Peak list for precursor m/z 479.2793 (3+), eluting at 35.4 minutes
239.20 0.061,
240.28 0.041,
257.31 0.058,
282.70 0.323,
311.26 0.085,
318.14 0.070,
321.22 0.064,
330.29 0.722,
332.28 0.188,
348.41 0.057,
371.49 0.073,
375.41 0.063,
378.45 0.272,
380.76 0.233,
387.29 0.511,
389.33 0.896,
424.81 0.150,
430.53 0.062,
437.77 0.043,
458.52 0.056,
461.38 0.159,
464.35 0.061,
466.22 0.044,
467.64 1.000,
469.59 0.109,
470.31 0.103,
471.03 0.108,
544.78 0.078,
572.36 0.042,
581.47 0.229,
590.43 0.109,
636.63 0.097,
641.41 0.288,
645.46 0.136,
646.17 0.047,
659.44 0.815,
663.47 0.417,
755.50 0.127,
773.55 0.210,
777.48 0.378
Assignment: KQPLPVNPTLSNK (99%)
Mods: none; Elemental formula: C64H110N18O19; Theoretical neutral mass: 1434.8195 Da; Precursor error: -2.4 ppm; Matched intensity: 70%; Cleavages seen: 6 of 12; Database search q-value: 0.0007; Taxon: Bacteroides thetaiotaomicron; Observed mass: 1434.816 Da; Stretches of unproven order: K1-Q2, P3-P5, L10-K13
Explained peaks: 461.38 is y(4); 659.44 is y(6); 330.29 is y(6)^2; 773.55 is y(7); 387.29 is y(7)^2; 590.43 is y(11)^2; 257.31 is b(2); 282.70 is b(5)^2; 663.47 is b(6); 332.28 is b(6)^2; 777.48 is b(7); 389.33 is b(7)^2; 437.77 is b(8)^2; 641.41 is y(6)-18; 321.22 is y(6)-18^2; 755.50 is y(7)-18; 378.45 is y(7)-18^2; 581.47 is y(11)-18^2; 239.20 is b(2)-18; 636.63 is b(12)-18^2

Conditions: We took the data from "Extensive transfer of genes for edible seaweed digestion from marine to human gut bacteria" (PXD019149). The sample material stems from Bacteroides thetaiotaomicron. The sample: strain: 3731. Protease used: trypsin. Acquisition details: instrument LTQ Orbitrap Classic, fragmentation CID. The fragment scans are low resolution (about ±0.5 m/z).